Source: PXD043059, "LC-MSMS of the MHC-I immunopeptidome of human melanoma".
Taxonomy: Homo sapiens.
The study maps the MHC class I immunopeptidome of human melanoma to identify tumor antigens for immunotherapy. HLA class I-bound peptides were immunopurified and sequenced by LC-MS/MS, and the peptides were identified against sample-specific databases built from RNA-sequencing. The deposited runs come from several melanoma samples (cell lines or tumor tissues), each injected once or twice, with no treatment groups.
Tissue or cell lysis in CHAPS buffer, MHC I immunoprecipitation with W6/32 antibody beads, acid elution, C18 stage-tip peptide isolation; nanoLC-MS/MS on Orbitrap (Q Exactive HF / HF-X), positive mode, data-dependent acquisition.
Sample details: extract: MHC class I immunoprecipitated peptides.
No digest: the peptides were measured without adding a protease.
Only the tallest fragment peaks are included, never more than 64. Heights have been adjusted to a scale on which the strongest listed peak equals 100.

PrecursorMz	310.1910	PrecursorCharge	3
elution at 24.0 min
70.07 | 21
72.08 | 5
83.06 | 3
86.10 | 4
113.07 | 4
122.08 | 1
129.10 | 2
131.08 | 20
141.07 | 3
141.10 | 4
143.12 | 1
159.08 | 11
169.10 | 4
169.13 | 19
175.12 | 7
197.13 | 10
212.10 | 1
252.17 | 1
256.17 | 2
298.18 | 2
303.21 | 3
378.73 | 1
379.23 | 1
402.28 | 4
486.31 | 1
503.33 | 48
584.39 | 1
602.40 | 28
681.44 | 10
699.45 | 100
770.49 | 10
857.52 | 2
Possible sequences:
1) ASAPVTVKR, probability 0.99
Chemical formula: C40H73N13O12; Share of listed intensity explained: 94%; Bond coverage: 8 of 8; From protein: E3 ubiquitin-protein ligase MSL2 (MSL2, Q9HCI7); Location: 368-376; Protein's organism: Homo sapiens; Observed mass: 927.551 Da; Order not fixed by the main ion series: none
Peak assignments: 70.07 = imm(P), 72.08 = imm(V), 131.08 = a(2), 141.07 = b(2)-H2O, 141.10 = int. AP-CO, 159.08 = b(2), 169.10 = int. AP, 169.13 = int. PV-CO, 175.12 = y(1), 197.13 = int. PV, 212.10 = b(3)-H2O, 252.17 = y(4)^2, 298.18 = int. PVT, 303.21 = y(2), 402.28 = y(3), 486.31 = y(4)-NH3, 503.33 = y(4), 584.39 = y(5)-H2O, 602.40 = y(5), 681.44 = y(6)-H2O, 699.45 = y(6), 770.49 = y(7), 857.52 = y(8)